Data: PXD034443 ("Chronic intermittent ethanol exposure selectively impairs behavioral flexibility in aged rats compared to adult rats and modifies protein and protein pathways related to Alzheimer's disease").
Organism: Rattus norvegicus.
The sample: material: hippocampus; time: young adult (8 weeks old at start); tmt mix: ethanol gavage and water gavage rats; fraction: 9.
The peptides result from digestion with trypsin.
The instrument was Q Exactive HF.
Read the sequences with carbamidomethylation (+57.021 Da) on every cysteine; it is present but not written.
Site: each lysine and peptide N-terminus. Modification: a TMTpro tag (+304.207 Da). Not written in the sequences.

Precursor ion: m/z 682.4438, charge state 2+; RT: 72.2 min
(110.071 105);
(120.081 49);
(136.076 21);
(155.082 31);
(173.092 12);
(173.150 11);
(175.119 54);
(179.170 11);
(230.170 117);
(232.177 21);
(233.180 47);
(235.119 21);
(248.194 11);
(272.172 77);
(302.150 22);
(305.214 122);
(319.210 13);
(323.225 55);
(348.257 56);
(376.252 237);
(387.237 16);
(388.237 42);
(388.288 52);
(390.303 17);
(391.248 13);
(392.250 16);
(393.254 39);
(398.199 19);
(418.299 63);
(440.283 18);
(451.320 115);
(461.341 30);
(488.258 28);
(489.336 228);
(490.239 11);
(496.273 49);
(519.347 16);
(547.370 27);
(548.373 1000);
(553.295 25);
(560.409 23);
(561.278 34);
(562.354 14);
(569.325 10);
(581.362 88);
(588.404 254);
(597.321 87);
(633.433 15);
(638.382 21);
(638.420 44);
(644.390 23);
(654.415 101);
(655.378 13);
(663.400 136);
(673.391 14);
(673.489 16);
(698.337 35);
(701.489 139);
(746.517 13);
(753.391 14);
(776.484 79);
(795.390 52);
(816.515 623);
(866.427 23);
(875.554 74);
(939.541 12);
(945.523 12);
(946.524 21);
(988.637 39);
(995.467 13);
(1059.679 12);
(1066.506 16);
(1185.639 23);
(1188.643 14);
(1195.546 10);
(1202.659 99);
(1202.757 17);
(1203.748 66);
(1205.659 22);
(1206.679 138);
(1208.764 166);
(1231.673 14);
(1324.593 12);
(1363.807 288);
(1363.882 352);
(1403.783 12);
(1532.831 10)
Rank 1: AIVIDPK
Certainty: 99%
Modified residues: only the fixed ones | Formula: C51[13C]14H112N10[15N]4O16 | Intensity explained: 57% | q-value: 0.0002 | From protein: Cell division cycle protein 27 homolog (Cdc27, Q4V8A2) | Precursor neutral mass: 1362.873 Da | Order not shown by the fragments: none
Fragment matches:
mz,ion
548.373,y2
816.515,b5
1363.882,precursor
588.404,b3
376.252,b1
489.336,b2
701.489,b4
663.400,y3
305.214,whole tag
451.320,y1
776.484,y4
875.554,y5
348.257,a1
988.637,y6
461.341,a2
560.409,a3
673.489,a4